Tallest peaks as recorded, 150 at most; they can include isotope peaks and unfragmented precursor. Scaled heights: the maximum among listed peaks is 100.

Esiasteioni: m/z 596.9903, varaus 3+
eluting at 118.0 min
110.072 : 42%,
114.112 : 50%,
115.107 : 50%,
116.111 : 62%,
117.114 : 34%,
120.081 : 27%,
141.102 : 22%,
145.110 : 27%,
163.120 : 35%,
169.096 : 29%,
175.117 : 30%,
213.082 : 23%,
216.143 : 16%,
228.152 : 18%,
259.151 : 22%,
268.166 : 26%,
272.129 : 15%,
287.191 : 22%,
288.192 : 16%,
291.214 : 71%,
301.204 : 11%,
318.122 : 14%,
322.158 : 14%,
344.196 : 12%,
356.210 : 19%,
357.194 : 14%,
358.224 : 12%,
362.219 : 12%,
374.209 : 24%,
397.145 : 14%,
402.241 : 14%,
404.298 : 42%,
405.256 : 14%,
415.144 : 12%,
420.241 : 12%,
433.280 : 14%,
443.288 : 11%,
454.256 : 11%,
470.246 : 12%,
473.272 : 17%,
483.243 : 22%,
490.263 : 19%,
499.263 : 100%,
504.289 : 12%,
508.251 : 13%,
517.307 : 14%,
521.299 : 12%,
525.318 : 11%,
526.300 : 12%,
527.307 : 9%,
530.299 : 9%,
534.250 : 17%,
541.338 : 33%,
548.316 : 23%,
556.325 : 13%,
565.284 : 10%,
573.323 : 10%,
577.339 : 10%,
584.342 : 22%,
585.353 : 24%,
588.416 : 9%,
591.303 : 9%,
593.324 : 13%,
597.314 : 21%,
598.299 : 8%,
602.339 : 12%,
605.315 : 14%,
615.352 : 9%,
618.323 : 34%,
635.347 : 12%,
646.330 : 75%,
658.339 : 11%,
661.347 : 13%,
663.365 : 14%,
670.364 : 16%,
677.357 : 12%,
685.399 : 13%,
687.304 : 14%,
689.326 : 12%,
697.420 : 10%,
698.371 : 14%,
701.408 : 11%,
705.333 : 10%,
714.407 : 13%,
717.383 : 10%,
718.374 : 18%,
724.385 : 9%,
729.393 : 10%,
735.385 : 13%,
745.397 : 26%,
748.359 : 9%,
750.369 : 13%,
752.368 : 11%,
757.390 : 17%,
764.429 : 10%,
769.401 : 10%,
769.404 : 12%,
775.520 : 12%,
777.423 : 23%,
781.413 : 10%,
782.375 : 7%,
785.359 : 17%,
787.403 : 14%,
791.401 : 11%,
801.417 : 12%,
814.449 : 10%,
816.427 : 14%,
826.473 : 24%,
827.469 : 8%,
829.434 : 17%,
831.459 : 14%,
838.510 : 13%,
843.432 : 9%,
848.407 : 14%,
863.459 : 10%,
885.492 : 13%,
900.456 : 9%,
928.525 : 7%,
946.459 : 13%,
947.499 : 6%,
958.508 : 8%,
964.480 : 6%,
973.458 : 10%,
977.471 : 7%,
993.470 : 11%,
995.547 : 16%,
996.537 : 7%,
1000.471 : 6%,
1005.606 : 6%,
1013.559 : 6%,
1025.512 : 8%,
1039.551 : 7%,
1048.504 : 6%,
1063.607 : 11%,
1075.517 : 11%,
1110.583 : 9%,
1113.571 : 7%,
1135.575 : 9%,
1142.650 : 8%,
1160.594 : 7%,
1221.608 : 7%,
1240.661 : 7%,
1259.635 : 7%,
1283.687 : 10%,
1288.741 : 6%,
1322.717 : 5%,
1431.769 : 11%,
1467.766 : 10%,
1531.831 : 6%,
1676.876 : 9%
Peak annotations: 114.11: reporter, 115.11: reporter, 116.11: reporter, 117.11: reporter, 145.11: cleaved tag, 175.12: y1, 216.14: b1, 272.13: y5-H2O^2, 470.25: b4-CH4SO, 534.25: b4, 591.30: precursor-NH3^3, 718.37: b6, 787.40: y15^2, 831.46: b7, 958.51: y9
Sequence: [iTRAQ4plex]-AM[Oxidation]GNALLNLGLEDAAR
Confidence: toss-up, 40%
Measured neutral mass: 1787.949 Da

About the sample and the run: Sample origin: Acidithiobacillus ferrooxidans ATCC 53993. Proteolysis: trypsin. Acquired on TripleTOF 5600.